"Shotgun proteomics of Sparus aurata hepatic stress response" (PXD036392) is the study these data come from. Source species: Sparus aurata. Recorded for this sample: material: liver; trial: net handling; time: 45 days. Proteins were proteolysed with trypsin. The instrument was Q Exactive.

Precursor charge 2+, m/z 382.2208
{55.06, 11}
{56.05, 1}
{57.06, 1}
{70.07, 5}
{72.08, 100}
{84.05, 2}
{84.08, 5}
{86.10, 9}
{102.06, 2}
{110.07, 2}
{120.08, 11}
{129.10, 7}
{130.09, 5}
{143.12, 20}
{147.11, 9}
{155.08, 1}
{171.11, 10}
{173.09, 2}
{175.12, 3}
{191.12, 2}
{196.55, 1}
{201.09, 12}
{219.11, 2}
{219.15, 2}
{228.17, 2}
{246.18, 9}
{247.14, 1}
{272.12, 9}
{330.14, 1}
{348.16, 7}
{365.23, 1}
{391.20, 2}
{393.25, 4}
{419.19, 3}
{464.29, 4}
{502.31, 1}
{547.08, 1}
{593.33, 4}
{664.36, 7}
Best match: VAEAFVK
Probability: 99%
PTMs: none
Elemental formula: C36H58N8O10
Residues whose order the peaks leave open: none
Identified fragments: 72.08 -> imm V, 143.12 -> a2+, 201.09 -> int AE, 120.08 -> imm F, 171.11 -> b2+, 147.11 -> y1+, 272.12 -> int AEA, 246.18 -> y2+, 129.10 -> y1-H2O+, 348.16 -> int EAF, 664.36 -> y6+, 130.09 -> y1-NH3+, 84.08 -> imm K-NH3, 593.33 -> y5+, 464.29 -> y4+, 393.25 -> y3+, 419.19 -> int AEAF, 191.12 -> int AF-CO, 84.05 -> imm E-H2O, 219.15 -> int FV-CO, 228.17 -> y2-H2O+, 219.11 -> int AF, 102.06 -> imm E, 173.09 -> int AE-CO, 330.14 -> int EAF-H2O, 247.14 -> int FV